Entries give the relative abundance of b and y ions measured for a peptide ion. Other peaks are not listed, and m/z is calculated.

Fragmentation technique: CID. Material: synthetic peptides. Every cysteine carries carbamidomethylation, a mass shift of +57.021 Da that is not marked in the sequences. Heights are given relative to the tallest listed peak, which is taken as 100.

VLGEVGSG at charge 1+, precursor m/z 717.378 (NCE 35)
<peaks>
213.160=4.00 = b_2
270.181=6.00 = b_3
319.161=16.00 = y_4
399.224=66.02 = b_4
448.204=4.00 = y_5
498.292=100.00 = b_5
505.225=31.01 = y_6
555.314=45.00 = b_6
618.309=9.00 = y_7
642.346=58.01 = b_7
</peaks>

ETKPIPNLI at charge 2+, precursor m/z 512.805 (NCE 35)
<peaks>
231.098=1.00 = b_2
245.186=8.00 = y_2
359.193=3.00 = b_3
390.716=2.00 = b_7 2+
397.760=5.00 = y_7 2+
447.258=64.99 = b_8 2+
448.284=16.00 = y_8 2+
456.282=100.00 = y_4
569.366=17.00 = y_5
666.419=10.00 = y_6
780.425=8.00 = b_7
794.513=4.00 = y_7
893.509=10.00 = b_8
</peaks>

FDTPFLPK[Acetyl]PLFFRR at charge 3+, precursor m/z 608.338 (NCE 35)
<peaks>
263.103=9.00 = b_2
364.150=12.00 = b_3
418.250=1.00 = y_6 2+
503.303=1.00 = y_7 2+
551.830=18.01 = y_8 2+
599.829=2.00 = b_10 2+
608.271=5.00 = b_5
681.906=20.00 = y_10 2+
721.356=2.00 = b_6
730.432=100.00 = y_11 2+
780.956=30.00 = y_12 2+
838.470=3.00 = y_13 2+
</peaks>

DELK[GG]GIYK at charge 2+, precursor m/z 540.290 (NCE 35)
<peaks>
240.644=1.00 = y_4 2+
245.077=45.00 = b_2
310.176=34.01 = y_2
358.161=16.00 = b_3
361.713=2.00 = y_5 2+
385.706=1.00 = b_6 2+
418.255=75.98 = y_6 2+
423.260=6.00 = y_3
467.237=3.00 = b_7 2+
480.282=93.99 = y_4
482.777=100.00 = y_7 2+
600.299=30.00 = b_4
657.320=6.00 = b_5
722.420=95.02 = y_5
770.404=25.00 = b_6
835.504=60.99 = y_6
933.468=27.00 = b_7
964.546=1.00 = y_7
</peaks>

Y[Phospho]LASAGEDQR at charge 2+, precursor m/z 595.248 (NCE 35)
<peaks>
175.119=5.00 = y_1
302.638=1.00 = y_5 2+
303.178=49.00 = y_2
338.156=2.00 = y_6 2+
357.121=81.01 = b_2
381.672=2.00 = y_7 2+
417.191=8.00 = y_8 2+
418.204=24.00 = y_3
428.158=50.00 = b_3
473.733=12.00 = y_9 2+
515.190=29.00 = b_4
547.247=27.00 = y_4
586.227=100.00 = b_5
604.269=91.02 = y_5
643.249=5.00 = b_6
675.306=54.98 = y_6
762.338=77.98 = y_7
772.291=10.00 = b_7
833.375=58.01 = y_8
887.318=11.00 = b_8
946.459=1.00 = y_9
1015.377=2.00 = b_9
</peaks>

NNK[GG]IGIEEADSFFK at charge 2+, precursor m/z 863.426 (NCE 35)
<peaks>
294.181=1.00 = y_2
441.250=2.00 = y_3
471.231=12.00 = b_3
528.282=12.00 = y_4
542.275=1.00 = b_9 2+
571.772=1.00 = y_10 2+
584.315=18.99 = b_4
628.314=6.00 = y_11 2+
641.337=3.00 = b_5
643.309=9.00 = y_5
714.346=12.00 = y_6
716.839=2.00 = b_12 2+
749.383=42.99 = y_12 2+
754.421=8.00 = b_6
790.373=2.00 = b_13 2+
806.404=32.01 = y_13 2+
843.388=12.00 = y_7
883.463=4.00 = b_7
972.431=29.00 = y_8
1012.506=3.00 = b_8
1083.543=3.00 = b_9
1085.515=7.00 = y_9
1142.536=100.00 = y_10
1198.570=7.00 = b_10
1255.620=36.01 = y_11
1285.602=1.00 = b_11
1432.670=2.00 = b_12
1497.758=1.00 = y_12
1579.739=3.00 = b_13
</peaks>

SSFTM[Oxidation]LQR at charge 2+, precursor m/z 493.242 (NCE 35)
<peaks>
175.071=34.79 = b_2
303.178=36.97 = y_2
322.140=6.52 = b_3
332.676=4.35 = y_5 2+
416.262=32.62 = y_3
423.187=10.87 = b_4
449.726=10.87 = y_7 2+
563.297=36.97 = y_4
570.223=10.87 = b_5
664.345=100.00 = y_5
683.307=19.57 = b_6
811.413=84.77 = y_6
</peaks>

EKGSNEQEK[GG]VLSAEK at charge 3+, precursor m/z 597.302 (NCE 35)
<peaks>
258.145=6.00 = b_2
276.155=4.00 = y_2
315.166=2.00 = b_3
323.692=1.00 = y_6 2+
347.193=11.00 = y_3
387.175=1.00 = b_7 2+
402.198=1.00 = b_4
434.225=60.99 = y_4
444.761=26.00 = y_7 2+
509.282=12.00 = y_8 2+
516.241=5.00 = b_5
547.309=91.99 = y_5
572.765=39.99 = b_9 2+
622.299=7.00 = b_10 2+
637.833=6.00 = y_10 2+
645.284=5.00 = b_6
646.377=60.99 = y_6
678.841=16.00 = b_11 2+
694.854=5.00 = y_11 2+
722.357=3.00 = b_12 2+
738.370=14.00 = y_12 2+
757.876=6.00 = b_13 2+
766.881=100.00 = y_13 2+
773.342=4.00 = b_7
822.397=13.00 = b_14 2+
888.515=14.00 = y_7
902.385=5.00 = b_8
1017.557=7.00 = y_8
</peaks>

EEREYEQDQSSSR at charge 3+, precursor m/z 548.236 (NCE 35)
<peaks>
175.119=5.00 = y_1
218.611=4.00 = y_4 2+
259.092=3.00 = b_2
262.151=12.00 = y_2
282.640=12.00 = y_5 2+
340.154=23.00 = y_6 2+
349.183=41.99 = y_3
354.153=4.00 = b_5 2+
404.183=30.00 = y_7 2+
415.194=8.00 = b_3
418.675=22.00 = b_6 2+
436.215=100.00 = y_4
468.704=10.00 = y_8 2+
482.704=32.01 = b_7 2+
540.217=96.00 = b_8 2+
544.236=2.00 = b_4
564.274=40.99 = y_5
604.247=35.01 = b_9 2+
647.763=37.01 = b_10 2+
679.301=52.00 = y_6
691.279=9.00 = b_11 2+
692.808=15.00 = y_11 2+
707.299=7.00 = b_5
734.795=2.00 = b_12 2+
807.359=20.00 = y_7
836.342=16.00 = b_6
936.402=4.00 = y_8
964.401=3.00 = b_7
1079.428=1.00 = b_8
</peaks>

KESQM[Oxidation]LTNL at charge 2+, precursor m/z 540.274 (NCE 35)
<peaks>
246.145=42.31 = y_2
258.145=3.85 = b_2
345.177=3.85 = b_3
347.193=30.76 = y_3
367.181=3.85 = b_6 2+
417.705=13.46 = b_7 2+
460.277=19.23 = y_4
473.235=13.46 = b_4
474.726=100.00 = b_8 2+
607.312=11.54 = y_5
620.271=19.23 = b_5
733.355=55.76 = b_6
735.371=3.85 = y_6
822.403=9.61 = y_7
834.403=100.00 = b_7
948.445=25.00 = b_8
</peaks>